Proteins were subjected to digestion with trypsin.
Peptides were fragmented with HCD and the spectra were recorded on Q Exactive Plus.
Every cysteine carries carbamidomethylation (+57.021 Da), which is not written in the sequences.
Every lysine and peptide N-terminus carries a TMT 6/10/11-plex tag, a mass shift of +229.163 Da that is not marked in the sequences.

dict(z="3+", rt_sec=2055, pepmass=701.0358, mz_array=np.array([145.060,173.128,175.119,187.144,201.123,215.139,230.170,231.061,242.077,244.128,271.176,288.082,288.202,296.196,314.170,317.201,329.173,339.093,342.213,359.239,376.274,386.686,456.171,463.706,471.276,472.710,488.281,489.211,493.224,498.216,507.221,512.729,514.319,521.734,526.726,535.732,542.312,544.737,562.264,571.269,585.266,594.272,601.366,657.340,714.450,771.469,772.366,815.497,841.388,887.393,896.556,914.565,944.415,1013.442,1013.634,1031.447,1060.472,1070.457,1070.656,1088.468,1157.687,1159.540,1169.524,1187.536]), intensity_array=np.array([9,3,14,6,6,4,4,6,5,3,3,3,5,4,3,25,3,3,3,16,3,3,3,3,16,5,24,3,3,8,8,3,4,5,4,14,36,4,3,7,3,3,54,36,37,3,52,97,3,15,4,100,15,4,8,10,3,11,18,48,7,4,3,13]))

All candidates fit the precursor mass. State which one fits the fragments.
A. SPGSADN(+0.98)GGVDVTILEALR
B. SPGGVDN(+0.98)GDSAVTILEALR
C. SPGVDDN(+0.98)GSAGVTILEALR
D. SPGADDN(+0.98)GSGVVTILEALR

D
Looking at matched b and y ions, we get 11 for A, 11 for B, 11 for C and 21 for D.

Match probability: 99%
Fragment annotation: 914.565: y8+; 815.497: y7+; 601.366: y5+; 772.366: b6+; 1088.468: b10+; 714.450: y6+; 657.340: b5+; 542.312: b4+; 317.201: b1+; 488.281: y4+; 1070.656: y10+; 471.276: b3+; 359.239: y3+; 944.415: b8+; 887.393: b7+; 175.119: y1+; 1187.536: b11+; 1070.457: b10-H2O+; 1031.447: b9+; 145.060: GS internal; 1013.634: y9+; 1157.687: y11+; 231.061: DD internal; 187.144: TI-CO internal; 201.123: VT internal; 288.202: y2+; 230.170: cleaved tag; 514.319: a4+; 1159.540: a11+; 1013.442: b9-H2O+; 896.556: y8-H2O+; 215.139: TI internal; 456.171: PGADD internal; 244.128: SGV internal; 173.128: VT-CO internal; 1060.472: a10+; 314.170: LEA internal; 271.176: y2-NH3+; 288.082: DN(+0.98)G internal; 1169.524: b11-H2O+; 342.213: y3-NH3+